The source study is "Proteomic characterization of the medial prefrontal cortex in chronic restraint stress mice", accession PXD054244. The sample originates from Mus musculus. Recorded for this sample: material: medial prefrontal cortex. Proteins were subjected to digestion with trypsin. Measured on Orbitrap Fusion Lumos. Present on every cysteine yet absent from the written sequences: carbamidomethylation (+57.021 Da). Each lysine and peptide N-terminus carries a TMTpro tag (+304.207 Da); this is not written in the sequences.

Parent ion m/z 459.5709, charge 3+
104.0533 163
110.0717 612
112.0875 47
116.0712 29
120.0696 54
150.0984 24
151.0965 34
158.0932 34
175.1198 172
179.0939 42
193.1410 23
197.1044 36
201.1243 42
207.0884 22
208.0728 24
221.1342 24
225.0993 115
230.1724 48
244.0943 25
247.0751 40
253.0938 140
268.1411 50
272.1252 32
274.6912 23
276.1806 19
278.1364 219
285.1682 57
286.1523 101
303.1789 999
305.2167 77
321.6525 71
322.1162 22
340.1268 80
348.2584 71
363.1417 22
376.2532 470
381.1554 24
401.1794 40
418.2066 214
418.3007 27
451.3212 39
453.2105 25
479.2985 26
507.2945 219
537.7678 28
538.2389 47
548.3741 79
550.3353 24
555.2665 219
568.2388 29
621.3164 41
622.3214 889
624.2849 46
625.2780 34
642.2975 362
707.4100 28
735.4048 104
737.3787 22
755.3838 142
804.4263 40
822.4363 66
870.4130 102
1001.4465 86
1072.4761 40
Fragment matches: [(175.1198, "y1"), (303.1789, "y2"), (418.2066, "y3"), (555.2665, "y4"), (278.1364, "y4^2"), (642.2975, "y5"), (321.6525, "y5^2"), (755.3838, "y6"), (870.4130, "y7"), (1001.4465, "y8"), (376.2532, "b1"), (507.2945, "b2"), (622.3214, "b3"), (735.4048, "b4"), (822.4363, "b5"), (537.7678, "b7^2"), (158.0932, "y1-NH3"), (285.1682, "y2-H2O"), (286.1523, "y2-NH3"), (401.1794, "y3-NH3"), (538.2389, "y4-NH3"), (624.2849, "y5-H2O"), (625.2780, "y5-NH3"), (737.3787, "y6-H2O"), (804.4263, "b5-H2O"), (348.2584, "a1"), (479.2985, "a2"), (707.4100, "a4"), (197.1044, "int. SH-CO"), (201.1243, "int. LS"), (207.0884, "int. SH-H2O"), (225.0993, "int. SH"), (244.0943, "int. DQ"), (247.0751, "int. MD"), (253.0938, "int. HD"), (322.1162, "int. SHD-H2O"), (340.1268, "int. SHD"), (381.1554, "int. HDQ"), (453.2105, "int. DLSH"), (104.0533, "imm M"), (110.0717, "imm H"), (112.0875, "imm R-NH3"), (305.2167, "whole tag")]
Peptide: AMDLSHDQR
Posterior probability: 99%
Modified residues: only the fixed ones
Elemental formula: C50[13C]7H94N16[15N]2O19S
Calculated mass: 1375.6839 Da
Precursor mass error: +5.1 ppm
Protein match: Neurobeachin (Nbea, Q9EPN1)
Residues: 2899-2907
Species: Mus musculus